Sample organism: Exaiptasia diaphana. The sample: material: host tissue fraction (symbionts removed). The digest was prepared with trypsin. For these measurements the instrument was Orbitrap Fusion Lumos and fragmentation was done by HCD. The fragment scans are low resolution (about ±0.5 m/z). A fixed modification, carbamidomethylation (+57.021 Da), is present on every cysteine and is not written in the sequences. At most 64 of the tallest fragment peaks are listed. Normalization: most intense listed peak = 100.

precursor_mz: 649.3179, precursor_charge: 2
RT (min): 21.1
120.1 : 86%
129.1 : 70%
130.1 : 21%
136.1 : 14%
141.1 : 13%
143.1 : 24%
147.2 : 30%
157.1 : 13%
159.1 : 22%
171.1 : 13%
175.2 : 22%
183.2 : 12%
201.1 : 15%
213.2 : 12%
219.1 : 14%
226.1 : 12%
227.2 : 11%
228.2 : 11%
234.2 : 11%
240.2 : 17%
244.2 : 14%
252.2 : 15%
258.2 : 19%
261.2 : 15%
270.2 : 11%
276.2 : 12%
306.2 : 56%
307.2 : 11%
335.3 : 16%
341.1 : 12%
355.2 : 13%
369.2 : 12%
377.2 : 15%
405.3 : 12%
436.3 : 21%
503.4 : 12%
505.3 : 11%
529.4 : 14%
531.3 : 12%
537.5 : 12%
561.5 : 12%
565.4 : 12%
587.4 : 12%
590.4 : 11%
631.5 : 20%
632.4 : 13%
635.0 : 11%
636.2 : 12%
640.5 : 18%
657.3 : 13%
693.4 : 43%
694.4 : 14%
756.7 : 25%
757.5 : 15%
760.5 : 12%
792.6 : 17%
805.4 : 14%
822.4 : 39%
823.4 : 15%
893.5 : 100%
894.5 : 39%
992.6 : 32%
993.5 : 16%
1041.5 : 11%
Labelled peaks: 120.1 is Imm-F, 129.1 is y_1-H2O, 141.1 is b_2-H2O, 147.2 is y_1, 159.1 is b_2, 234.2 is y_2, 306.2 is b_3, 335.3 is y_3, 405.3 is b_4, 436.3 is y_4, 565.4 is y_5, 587.4 is b_6-H2O, 640.5 is precursor-H2O 2+, 693.4 is y_7, 694.4 is y_7 M+1, 805.4 is y_8-NH3, 822.4 is y_8, 823.4 is y_8 M+1, 893.5 is y_9, 894.5 is y_9 M+1, 992.6 is y_10, 993.5 is y_10 M+1
Candidate: TGFVAEGAETTSK (confident)
Modifications: none
Matched intensity: 54%
Bond coverage: 10 of 12
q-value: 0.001
Protein: Uncharacterized protein (A0A913WPV5)
Location: 114-126
Precursor neutral mass: 1296.621 Da
Residues whose order the peaks leave open: T1-G2, G7-A8